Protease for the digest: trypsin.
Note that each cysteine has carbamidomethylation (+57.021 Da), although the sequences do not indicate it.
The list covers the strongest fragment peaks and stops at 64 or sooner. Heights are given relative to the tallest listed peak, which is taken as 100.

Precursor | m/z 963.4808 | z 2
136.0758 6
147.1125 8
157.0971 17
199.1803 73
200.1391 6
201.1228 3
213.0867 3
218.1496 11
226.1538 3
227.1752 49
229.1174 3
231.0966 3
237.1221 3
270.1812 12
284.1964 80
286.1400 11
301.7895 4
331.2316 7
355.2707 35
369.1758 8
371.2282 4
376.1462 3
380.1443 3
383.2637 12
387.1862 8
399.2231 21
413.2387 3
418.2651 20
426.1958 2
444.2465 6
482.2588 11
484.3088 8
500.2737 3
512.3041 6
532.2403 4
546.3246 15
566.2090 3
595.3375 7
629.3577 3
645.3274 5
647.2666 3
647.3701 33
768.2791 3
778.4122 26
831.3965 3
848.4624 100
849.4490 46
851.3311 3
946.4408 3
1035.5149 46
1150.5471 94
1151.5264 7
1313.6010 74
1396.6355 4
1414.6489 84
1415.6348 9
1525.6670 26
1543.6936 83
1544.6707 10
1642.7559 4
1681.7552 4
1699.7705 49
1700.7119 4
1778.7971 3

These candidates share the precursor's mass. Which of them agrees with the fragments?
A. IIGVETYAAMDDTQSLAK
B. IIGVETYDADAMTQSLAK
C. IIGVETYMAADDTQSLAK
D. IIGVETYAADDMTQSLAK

Best fit: B

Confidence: confident
Identified fragments: [(136.0758, "Y immonium"), (147.1125, "y1"), (157.0971, "internal GV"), (199.1803, "a2"), (200.1391, "y2-H2O"), (201.1228, "y2-NH3"), (213.0867, "internal ET-H2O"), (218.1496, "y2"), (227.1752, "b2"), (229.1174, "internal VE"), (231.0966, "internal ET"), (270.1812, "internal IGV"), (284.1964, "b3"), (286.1400, "internal GVE"), (331.2316, "y3"), (355.2707, "a4"), (380.1443, "internal TYD"), (383.2637, "b4"), (387.1862, "internal GVET"), (399.2231, "internal IGVE"), (418.2651, "y4"), (484.3088, "a5"), (512.3041, "b5"), (546.3246, "y5"), (629.3577, "y6-H2O"), (647.3701, "y6"), (778.4122, "y7"), (849.4490, "y8"), (1035.5149, "y10"), (1150.5471, "y11"), (1313.6010, "y12"), (1396.6355, "y13-H2O"), (1414.6489, "y13"), (1543.6936, "y14"), (1642.7559, "y15"), (1699.7705, "y16")]